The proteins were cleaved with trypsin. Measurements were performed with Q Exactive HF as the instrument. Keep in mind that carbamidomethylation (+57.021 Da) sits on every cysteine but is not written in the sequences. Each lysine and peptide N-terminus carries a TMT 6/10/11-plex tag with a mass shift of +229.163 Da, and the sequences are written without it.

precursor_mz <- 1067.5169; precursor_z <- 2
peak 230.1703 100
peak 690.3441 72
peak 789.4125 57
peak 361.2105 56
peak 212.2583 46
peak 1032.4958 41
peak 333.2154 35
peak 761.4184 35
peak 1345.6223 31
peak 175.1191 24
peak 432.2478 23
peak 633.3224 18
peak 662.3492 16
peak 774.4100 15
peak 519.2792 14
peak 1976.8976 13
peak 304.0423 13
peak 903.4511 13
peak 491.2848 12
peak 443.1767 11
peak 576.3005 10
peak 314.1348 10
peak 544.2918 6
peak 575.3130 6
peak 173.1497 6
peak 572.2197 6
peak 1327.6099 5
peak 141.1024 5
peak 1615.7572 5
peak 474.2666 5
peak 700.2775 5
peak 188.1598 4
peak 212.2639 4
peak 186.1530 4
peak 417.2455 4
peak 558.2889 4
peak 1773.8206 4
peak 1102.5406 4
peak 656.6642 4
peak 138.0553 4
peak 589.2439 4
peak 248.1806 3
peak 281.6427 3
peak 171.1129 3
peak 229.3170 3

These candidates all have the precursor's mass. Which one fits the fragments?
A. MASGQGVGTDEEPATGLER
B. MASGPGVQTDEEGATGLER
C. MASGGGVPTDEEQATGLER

C (MASGGGVPTDEEQATGLER). Matched ions (b and y): 10 for A, 10 for B and 18 for C.

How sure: confident, 99%
Ion assignments: 171.1129 [int. GL] | 175.1191 [y(1)] | 230.1703 [intact tag] | 314.1348 [int. PTD] | 333.2154 [a(1)] | 361.2105 [b(1)] | 417.2455 [y(3)] | 432.2478 [b(2)] | 443.1767 [int. PTDE] | 474.2666 [y(4)] | 491.2848 [a(3)] | 519.2792 [b(3)] | 558.2889 [b(4)-H2O] | 572.2197 [int. PTDEE] | 575.3130 [y(5)] | 576.3005 [b(4)] | 633.3224 [b(5)] | 662.3492 [a(6)] | 690.3441 [b(6)] | 700.2775 [int. PTDEEQ] | 761.4184 [a(7)] | 774.4100 [y(7)] | 789.4125 [b(7)] | 903.4511 [y(8)] | 1032.4958 [y(9)] | 1102.5406 [b(10)] | 1327.6099 [y(12)-H2O] | 1345.6223 [y(12)] | 1615.7572 [y(16)] | 1773.8206 [y(18)]